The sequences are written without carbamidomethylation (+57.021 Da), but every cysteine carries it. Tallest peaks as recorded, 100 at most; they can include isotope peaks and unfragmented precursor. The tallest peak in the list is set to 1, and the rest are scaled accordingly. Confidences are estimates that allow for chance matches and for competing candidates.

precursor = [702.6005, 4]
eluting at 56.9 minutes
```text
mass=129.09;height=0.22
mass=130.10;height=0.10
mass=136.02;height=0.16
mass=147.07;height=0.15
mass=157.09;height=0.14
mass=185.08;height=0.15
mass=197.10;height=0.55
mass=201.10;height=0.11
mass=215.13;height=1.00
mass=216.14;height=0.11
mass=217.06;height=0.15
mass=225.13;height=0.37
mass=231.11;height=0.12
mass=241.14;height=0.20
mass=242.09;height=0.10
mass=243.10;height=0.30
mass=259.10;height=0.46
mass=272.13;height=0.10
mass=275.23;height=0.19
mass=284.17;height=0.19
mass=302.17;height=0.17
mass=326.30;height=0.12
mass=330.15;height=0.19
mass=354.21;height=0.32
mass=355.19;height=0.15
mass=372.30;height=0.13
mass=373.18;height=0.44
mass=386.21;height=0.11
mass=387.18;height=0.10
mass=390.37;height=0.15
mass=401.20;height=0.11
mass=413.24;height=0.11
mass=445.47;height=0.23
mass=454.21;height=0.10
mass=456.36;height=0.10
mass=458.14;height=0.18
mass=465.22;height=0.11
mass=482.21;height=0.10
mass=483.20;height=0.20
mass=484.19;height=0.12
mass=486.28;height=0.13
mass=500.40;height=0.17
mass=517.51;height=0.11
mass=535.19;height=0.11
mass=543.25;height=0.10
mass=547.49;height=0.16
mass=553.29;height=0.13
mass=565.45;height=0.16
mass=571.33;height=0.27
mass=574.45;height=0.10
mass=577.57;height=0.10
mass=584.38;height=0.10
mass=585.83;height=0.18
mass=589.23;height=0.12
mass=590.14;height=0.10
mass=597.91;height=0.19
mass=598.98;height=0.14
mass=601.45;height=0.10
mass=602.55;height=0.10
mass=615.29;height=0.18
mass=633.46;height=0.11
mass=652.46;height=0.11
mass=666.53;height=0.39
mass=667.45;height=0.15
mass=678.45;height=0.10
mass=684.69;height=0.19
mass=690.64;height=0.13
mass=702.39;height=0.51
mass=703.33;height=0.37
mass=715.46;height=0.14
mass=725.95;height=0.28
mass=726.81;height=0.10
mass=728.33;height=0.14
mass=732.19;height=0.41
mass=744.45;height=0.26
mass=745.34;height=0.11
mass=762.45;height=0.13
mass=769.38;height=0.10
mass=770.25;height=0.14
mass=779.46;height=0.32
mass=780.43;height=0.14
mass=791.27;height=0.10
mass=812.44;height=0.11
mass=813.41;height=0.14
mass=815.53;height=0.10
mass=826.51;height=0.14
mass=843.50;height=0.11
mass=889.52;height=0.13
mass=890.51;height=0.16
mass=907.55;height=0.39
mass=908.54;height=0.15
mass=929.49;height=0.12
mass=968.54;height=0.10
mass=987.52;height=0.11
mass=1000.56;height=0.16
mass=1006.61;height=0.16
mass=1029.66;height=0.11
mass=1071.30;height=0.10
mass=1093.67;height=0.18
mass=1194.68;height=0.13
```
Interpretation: ELEEISERLEEAGGATSVQIEM(+15.99)N(+0.98)KK, probability 0.98
Mods: oxidation on M22 and deamidation on N23
Formula: C116H195N31O47S
Calculated mass: 2806.3542 Da
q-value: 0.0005
Measured neutral mass: 2806.373 Da
Stretches of unproven order: E1-L2, E3-I5, S6-E11, G13-A15, E21-N23
Marked peaks:
y1 147.07
a2 215.13
b2-H2O 225.13
b2 243.10
y2 275.23
b3-H2O 354.21
b3 or y3-H2O 372.30
y3 or y6(2+) 390.37
y9(2+) 547.49
y5 666.53
y5+i 667.45
y13(2+) 690.64
y14(2+) 725.95
y20(3+) 732.19
y6-NH3 762.45
y6 779.46
y6+i 780.43
b7-H2O 812.44
y7-H2O 889.52
y7-NH3 890.51
y7 907.55
y7+i 908.54
b8-H2O 968.54
y8 1006.61
y9 1093.67
y10 1194.68

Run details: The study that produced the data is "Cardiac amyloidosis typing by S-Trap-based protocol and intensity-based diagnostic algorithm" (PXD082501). Species of origin: Homo sapiens. Congo-red-stained endomyocardial biopsy sections; amyloid-rich areas laser-capture microdissected; S-Trap trypsin digestion; label-free nanoLC-MS/MS on Orbitrap Fusion. Sample details: material: endomyocardial biopsy, amyloid-rich microdissected area; clinical group: cardiac amyloidosis; extract: S-Trap tryptic digest. Protein digestion was performed with trypsin. Fragmentation by HCD; spectra measured on Orbitrap Fusion. Fragment m/z values are accurate only to about 0.5.